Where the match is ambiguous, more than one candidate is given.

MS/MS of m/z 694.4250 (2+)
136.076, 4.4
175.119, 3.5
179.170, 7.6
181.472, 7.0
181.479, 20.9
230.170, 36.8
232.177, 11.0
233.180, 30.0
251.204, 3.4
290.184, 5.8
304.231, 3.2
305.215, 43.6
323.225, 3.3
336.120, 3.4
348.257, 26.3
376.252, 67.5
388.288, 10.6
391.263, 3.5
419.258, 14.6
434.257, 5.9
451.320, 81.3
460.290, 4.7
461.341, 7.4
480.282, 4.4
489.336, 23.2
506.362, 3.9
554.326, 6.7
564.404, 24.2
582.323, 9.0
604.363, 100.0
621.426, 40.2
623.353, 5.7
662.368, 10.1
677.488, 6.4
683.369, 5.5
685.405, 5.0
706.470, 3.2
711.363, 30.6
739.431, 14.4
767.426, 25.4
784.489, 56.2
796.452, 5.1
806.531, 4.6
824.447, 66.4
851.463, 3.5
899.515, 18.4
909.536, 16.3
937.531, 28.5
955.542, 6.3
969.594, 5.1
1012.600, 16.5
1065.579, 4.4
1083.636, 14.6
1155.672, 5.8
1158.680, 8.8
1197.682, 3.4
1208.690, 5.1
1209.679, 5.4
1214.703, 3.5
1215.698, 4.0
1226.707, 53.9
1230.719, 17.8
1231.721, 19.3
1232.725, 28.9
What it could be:
  (+304.21)-ALDYGLK(+304.21) | 0.35
  (+304.21)-ALDYGIK(+304.21) | 0.30
  (+304.21)-AIDYGIK(+304.21) | 0.30
Identified fragments, taking the likeliest candidate: 604.363 b3; 451.320 y1; 376.252 b1; 824.447 b5; 784.489 y4; 305.215 whole tag; 621.426 y3; 937.531 b6; 348.257 a1; 767.426 b4; 564.404 y2; 489.336 b2; 899.515 y5; 1012.600 y6; 909.536 a6; 739.431 a4; 461.341 a2; 796.452 a5; 136.076 imm. Y; 336.120 internal DYG

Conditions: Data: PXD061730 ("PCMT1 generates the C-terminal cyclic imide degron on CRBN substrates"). Organisms in this study: Homo sapiens and Mus musculus. Conditions of this sample: run type: fraction series; material: hippocampus; tmt channels: wild type and Crbn knockout mice (4 each); fraction: 14. Peptides were generated by digestion with trypsin. Note that the data were acquired on Orbitrap Eclipse with HCD fragmentation.